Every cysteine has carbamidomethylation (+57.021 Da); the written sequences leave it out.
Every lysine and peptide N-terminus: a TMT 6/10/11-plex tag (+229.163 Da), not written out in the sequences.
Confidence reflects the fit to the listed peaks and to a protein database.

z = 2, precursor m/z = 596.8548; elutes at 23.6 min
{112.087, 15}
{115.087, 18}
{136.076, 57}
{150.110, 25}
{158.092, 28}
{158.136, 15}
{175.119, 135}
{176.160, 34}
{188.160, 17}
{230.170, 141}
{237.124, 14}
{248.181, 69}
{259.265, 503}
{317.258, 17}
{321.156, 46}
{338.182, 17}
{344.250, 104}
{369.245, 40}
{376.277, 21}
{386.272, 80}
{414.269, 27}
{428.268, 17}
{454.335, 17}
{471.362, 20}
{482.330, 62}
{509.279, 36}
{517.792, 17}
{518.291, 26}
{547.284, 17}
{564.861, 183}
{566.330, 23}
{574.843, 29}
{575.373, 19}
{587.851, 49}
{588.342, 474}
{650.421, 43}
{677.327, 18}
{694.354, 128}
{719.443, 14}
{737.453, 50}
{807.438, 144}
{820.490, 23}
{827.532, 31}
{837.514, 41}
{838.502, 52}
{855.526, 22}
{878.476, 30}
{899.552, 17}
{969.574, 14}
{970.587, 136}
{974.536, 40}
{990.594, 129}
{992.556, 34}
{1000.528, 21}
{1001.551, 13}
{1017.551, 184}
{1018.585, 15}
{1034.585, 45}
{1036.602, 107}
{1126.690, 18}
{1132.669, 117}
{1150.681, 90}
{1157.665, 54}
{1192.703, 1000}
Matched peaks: 112.087 (imm R-17) | 136.076 (imm Y) | 158.092 (y1-17) | 175.119 (y1) | 230.170 (cleaved tag) | 321.156 (y2-17) | 338.182 (y2) | 386.272 (b1) | 428.268 (b6^2) | 471.362 (a2) | 482.330 (b2-17) | 587.851 (p-18^2) | 588.342 (p-17^2) | 650.421 (b4-17) | 677.327 (y6-17) | 694.354 (y6) | 737.453 (b5-17) | 807.438 (y7) | 827.532 (a6) | 837.514 (b6-18) | 838.502 (b6-17) | 855.526 (b6) | 990.594 (a7) | 1018.585 (b7) | 1192.703 (p)
Best match: RLPASTYR
Probability: 0.99
Elemental formula: C50[13C]4H90N15[15N]O14
Theoretical neutral mass: 1191.6927 Da
Bond coverage: 4 of 7
Protein: DNA gyrase subunit A (gyrA, P05653)
Residues: 518-525
Taxon: Bacillus subtilis
Residues whose order the peaks leave open: P3-T6

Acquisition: Sample species: Bacillus subtilis PY79. Sample conditions: strain: PY79; material: mature spores; extract: high pH reversed-phase peptide fraction; fraction: 5. Proteolysis was carried out with trypsin. The mass spectrometer used for acquisition was Orbitrap Fusion.